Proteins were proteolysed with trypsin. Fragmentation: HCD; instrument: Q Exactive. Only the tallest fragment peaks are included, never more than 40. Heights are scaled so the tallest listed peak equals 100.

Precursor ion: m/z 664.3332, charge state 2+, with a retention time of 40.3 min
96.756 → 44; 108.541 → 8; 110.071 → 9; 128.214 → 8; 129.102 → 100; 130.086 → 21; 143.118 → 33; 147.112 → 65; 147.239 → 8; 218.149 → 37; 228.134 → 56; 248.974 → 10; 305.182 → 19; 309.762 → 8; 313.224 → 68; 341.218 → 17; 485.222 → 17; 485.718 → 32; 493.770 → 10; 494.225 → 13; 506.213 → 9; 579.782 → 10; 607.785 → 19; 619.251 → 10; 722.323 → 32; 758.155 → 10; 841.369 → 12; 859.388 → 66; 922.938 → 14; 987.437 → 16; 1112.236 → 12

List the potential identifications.
LGGIQHDNSTSAK (0.99)

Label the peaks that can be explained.
110.07 = immonium H; 129.10 = y1-H2O; 130.09 = y1-NH3; 143.12 = a2; 147.11 = y1; 218.15 = y2; 228.13 = b3; 305.18 = y3; 313.22 = a4; 341.22 = b4; 485.22 = y9-H2O(2+); 485.72 = y9-NH3(2+); 494.23 = y9(2+); 607.79 = y12(2+); 722.32 = y7; 841.37 = y8-H2O; 859.39 = y8; 987.44 = y9